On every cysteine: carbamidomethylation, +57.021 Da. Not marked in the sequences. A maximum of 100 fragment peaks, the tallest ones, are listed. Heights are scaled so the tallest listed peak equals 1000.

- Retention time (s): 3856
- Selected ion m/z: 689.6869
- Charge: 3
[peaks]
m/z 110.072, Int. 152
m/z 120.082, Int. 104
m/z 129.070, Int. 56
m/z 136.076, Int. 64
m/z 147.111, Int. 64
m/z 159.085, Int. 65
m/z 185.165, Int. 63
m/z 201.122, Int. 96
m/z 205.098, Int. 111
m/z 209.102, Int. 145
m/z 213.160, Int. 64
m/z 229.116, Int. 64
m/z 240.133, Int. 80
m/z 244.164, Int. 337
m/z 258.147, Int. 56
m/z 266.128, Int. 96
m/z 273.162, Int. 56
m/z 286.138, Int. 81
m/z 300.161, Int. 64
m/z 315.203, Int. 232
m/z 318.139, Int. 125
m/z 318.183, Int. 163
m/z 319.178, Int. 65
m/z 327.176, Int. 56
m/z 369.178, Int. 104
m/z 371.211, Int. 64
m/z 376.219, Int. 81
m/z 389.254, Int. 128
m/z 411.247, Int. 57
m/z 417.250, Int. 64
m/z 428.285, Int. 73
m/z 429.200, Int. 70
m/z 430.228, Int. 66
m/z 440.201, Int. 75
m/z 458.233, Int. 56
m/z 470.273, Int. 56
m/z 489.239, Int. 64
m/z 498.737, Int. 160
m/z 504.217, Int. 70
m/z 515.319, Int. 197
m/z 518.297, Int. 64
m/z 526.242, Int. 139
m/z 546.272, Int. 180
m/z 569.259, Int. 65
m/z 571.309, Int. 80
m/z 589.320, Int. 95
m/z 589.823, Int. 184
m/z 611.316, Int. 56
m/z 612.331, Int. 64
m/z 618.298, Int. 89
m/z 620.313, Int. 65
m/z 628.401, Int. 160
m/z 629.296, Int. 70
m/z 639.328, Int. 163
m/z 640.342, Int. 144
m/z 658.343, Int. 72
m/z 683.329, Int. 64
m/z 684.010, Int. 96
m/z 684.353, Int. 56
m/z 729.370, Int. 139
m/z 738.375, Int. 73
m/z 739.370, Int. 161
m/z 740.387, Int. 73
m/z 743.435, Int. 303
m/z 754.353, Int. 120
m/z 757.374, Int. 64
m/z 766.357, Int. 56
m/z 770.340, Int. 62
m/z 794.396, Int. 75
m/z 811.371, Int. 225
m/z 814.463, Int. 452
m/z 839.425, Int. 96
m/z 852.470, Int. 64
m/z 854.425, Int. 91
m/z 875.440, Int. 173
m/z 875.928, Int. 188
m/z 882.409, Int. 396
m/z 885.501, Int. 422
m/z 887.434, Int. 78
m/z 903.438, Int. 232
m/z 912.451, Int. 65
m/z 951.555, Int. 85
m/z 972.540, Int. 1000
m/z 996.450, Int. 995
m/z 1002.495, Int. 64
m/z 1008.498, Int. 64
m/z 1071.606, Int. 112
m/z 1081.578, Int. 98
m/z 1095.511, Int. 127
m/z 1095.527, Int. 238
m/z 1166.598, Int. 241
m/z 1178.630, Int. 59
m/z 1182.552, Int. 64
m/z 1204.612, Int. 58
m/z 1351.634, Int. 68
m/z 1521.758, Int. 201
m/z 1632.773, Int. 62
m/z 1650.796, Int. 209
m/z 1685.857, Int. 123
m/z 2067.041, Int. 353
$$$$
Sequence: AHGPYIN(+0.98)GANVSAADLSLAPK (almost certain)
PTMs: deamidation on N7; Molecular formula: C91H143N25O30; Calculated mass: 2066.0433 Da; Precursor mass error: -2.1 ppm; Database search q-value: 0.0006; Measured neutral mass: 2066.039 Da; Order not shown by the fragments: A1-H2, P4-Y5
Peak assignments: {"110.072": "immonium H", "136.076": "immonium Y", "147.111": "y1", "201.122": "internal LS", "209.102": "b2", "229.116": "internal IN(+0.98)", "240.133": "internal VSA-H2O", "244.164": "y2", "258.147": "internal VSA", "266.128": "b3", "286.138": "internal IN(+0.98)G", "315.203": "y3", "428.285": "y4", "498.737": "b10 2+", "515.319": "y5", "526.242": "b5", "618.298": "b13-H2O 2+", "628.401": "y6", "639.328": "b6", "684.010": "prec-NH3 3+", "743.435": "y7", "754.353": "b7", "811.371": "b8", "814.463": "y8", "882.409": "b9", "885.501": "y9", "903.438": "b19-H2O 2+", "912.451": "b19 2+", "972.540": "y10", "996.450": "b10", "1071.606": "y11", "1095.527": "b11", "1182.552": "b12", "2067.041": "prec"}

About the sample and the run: Digestion enzyme: trypsin. Recorded on TripleTOF 5600.